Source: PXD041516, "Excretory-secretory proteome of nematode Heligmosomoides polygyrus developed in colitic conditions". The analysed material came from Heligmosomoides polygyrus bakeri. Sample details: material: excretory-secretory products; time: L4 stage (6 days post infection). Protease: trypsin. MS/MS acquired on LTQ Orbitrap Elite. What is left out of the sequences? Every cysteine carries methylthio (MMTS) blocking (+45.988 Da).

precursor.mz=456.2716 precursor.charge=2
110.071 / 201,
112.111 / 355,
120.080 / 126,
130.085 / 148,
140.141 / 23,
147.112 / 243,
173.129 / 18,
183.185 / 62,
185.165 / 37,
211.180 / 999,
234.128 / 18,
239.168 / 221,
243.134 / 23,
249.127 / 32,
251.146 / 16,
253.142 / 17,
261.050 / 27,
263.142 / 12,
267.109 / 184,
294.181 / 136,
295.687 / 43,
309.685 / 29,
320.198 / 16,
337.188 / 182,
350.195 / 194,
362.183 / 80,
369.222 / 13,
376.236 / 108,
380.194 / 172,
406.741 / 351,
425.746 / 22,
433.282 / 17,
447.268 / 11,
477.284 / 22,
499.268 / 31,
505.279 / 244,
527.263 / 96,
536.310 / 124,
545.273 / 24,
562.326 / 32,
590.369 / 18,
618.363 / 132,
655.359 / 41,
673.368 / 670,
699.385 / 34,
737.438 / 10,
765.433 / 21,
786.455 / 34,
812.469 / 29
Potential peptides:
1) [Delta:H(2)C(2)]-VLHELFK (low)
Neutral mass: 910.529 Da
Assigned peaks: 110.071: imm(H); 120.080: imm(F); 130.085: y1-17; 147.112: y1; 211.180: a2; 243.134: int EL; 253.142: b4(2+); 267.109: int HE; 294.181: y2; 309.685: b5(2+); 337.188: y5(2+); 362.183: int LHE-18; 376.236: b3; 380.194: int LHE; 447.268: parent-18(2+); 477.284: a4; 505.279: b4; 527.263: int HELF; 536.310: y4; 590.369: a5; 618.363: b5; 655.359: y5-18; 673.368: y5; 737.438: a6; 765.433: b6; 786.455: y6